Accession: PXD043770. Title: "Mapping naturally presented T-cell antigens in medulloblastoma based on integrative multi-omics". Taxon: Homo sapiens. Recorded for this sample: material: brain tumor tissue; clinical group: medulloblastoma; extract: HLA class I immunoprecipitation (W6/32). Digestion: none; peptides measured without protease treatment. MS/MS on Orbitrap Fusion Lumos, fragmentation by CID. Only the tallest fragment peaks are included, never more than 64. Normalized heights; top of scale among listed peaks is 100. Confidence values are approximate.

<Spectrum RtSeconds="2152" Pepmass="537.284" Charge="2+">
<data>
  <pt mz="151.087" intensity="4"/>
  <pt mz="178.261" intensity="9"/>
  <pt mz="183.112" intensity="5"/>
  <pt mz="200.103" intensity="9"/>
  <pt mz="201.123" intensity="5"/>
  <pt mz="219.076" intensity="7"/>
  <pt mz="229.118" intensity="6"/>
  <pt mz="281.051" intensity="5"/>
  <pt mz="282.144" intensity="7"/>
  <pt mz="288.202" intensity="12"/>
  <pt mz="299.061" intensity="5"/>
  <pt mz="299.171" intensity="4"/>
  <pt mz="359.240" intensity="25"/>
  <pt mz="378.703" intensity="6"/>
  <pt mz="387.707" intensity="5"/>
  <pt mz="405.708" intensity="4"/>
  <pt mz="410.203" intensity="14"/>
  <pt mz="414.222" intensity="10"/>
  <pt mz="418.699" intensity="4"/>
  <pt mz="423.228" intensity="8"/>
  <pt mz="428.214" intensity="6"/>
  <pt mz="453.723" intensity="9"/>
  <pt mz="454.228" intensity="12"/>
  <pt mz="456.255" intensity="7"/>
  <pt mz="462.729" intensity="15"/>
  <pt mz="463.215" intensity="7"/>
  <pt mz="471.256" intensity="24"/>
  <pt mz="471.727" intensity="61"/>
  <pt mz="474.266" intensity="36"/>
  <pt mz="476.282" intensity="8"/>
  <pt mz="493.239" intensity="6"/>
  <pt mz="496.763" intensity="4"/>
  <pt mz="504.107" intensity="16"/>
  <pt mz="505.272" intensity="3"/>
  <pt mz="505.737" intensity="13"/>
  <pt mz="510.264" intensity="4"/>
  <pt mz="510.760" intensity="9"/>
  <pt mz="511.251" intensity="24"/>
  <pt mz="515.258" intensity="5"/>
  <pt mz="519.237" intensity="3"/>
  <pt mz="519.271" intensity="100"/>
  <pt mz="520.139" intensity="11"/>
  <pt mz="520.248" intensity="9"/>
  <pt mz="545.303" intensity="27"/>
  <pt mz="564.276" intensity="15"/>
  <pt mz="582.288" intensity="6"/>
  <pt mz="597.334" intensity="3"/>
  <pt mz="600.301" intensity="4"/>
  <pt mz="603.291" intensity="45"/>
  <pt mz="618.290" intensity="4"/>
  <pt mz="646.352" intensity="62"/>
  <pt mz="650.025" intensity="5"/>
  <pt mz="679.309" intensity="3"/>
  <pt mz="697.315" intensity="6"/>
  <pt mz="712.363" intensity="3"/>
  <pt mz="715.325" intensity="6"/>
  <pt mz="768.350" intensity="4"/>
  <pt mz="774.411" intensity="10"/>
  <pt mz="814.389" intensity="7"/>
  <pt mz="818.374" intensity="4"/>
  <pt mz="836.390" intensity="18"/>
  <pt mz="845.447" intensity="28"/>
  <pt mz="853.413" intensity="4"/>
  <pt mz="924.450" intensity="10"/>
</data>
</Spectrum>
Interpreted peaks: 288.202 is y2+ +RL | 359.240 is y3+ +A | 474.266 is y4+ +D | 545.303 is y5+ +A | 646.352 is y6+ +T | 774.411 is y7+ +Q | 387.707 is y7++ | 845.447 is y8+ +A | 423.228 is y8++ | 229.118 is b2+ +EV | 428.214 is b4+ +AQ | 600.301 is b6+ +TA | 715.325 is b7+ +D | 456.255 is y4-H2O+ | 378.703 is y7-H2O++ | 414.222 is y8-H2O++ | 282.144 is b3-H2O+ | 410.203 is b4-H2O+ | 511.251 is b5-H2O+ | 582.288 is b6-H2O+ | 697.315 is b7-H2O+ | 768.350 is b8-H2O+ | 924.450 is b9-H2O+ | 462.729 is b9-H2O++ | 201.123 is a2+ | 200.103 is AQ internal | 299.171 is VAQ internal
Call: EVAQTADARL - 0.99
PTMs: none | Calculated mass: 1072.5513 Da | Backbone bonds with an ion: 7 of 9 | From protein: 1-phosphatidylinositol 4,5-bisphosphate phosphodiesterase gamma-1 (PLCG1, P19174) | Protein positions: 928-937 | Measured neutral mass: 1072.553 Da | Order taken from the database: E1-V2, R9-L10
Apparently also in the isolation window: VRAEM(ox)PNQL, 2+, precursor 537.27. Ions: 471.256 is y4+ | 603.291 is b5+ | 618.290 is y5+ | 814.389 is b7+ | 818.374 is y7+